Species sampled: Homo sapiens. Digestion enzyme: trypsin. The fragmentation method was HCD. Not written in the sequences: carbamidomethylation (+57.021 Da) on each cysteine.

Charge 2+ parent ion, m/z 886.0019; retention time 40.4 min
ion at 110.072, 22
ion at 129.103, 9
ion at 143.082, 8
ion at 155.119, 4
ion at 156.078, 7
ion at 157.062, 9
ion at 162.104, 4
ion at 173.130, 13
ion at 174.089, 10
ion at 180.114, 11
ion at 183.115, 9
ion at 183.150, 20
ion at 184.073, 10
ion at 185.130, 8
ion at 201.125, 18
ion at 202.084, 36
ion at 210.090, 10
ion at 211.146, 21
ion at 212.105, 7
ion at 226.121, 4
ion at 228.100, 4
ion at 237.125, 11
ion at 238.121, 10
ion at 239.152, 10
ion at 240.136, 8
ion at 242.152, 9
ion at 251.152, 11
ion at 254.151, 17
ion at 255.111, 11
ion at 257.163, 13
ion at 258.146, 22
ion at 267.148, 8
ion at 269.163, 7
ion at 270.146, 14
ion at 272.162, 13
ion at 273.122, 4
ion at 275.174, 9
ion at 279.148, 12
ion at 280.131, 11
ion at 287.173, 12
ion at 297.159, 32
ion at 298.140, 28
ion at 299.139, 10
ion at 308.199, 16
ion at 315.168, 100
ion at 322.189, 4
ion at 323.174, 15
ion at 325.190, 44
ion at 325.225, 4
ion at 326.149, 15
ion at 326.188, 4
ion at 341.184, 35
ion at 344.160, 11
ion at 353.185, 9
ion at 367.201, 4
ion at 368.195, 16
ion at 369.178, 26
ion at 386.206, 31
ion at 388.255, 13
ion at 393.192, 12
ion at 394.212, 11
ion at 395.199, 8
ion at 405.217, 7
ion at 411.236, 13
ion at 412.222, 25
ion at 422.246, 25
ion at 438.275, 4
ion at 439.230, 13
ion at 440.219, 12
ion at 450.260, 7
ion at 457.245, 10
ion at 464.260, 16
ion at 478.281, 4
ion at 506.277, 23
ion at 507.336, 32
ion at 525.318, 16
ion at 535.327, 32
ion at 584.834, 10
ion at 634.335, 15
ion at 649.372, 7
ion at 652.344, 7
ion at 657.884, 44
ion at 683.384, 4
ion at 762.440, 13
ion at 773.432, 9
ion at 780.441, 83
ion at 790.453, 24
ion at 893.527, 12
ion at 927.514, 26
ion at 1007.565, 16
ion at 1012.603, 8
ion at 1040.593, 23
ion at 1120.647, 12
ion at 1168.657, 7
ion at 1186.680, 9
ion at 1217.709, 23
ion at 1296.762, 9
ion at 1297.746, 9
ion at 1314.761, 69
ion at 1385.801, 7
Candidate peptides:
  NSLAAPPLNLPSAHLQK [almost certain]
Modified residues: none; Formula: C79H131N23O23; Bonds covered: 13 of 16; Organism: Homo sapiens; Order not shown by the fragments: N1-S2, S12-A13, Q16-K17
Peak identities: 110.072 imm. H, 129.103 y1-H2O, 143.082 int. AA, 173.130 int. SL-CO, 174.089 a2, 183.115 int. SL-H2O, 183.150 int. PL-CO, 184.073 b2-H2O, 185.130 int. LA, 201.125 int. SL, 202.084 b2, 211.146 int. PL, 240.136 int. AAP, 242.152 int. LQ, 251.152 int. HL, 254.151 int. SLA-H2O, 257.163 y2-H2O, 258.146 y2-NH3, 272.162 int. SLA, 275.174 y2, 287.173 a3, 297.159 b3-H2O, 298.140 b3-NH3, 308.199 int. PPL, 315.168 b3, 322.189 int. AHL, 325.190 int. PLN, 368.195 b4-H2O, 369.178 b4-NH3, 386.206 b4, 388.255 y3, 393.192 int. PSAH, 412.222 int. NLPS, 438.275 int. PLNL, 439.230 b5-H2O, 440.219 b5-NH3, 457.245 b5, 506.277 int. PSAHL, 525.318 y4, 535.327 int. PPLNL, 634.335 int. PSAHLQ, 649.372 y12-NH3²⁺, 657.884 y12²⁺, 683.384 y6, 780.441 y7, 893.527 y8, 1007.565 y9, 1120.647 y10, 1217.709 y11, 1296.762 y12-H2O, 1297.746 y12-NH3, 1314.761 y12, 1385.801 y13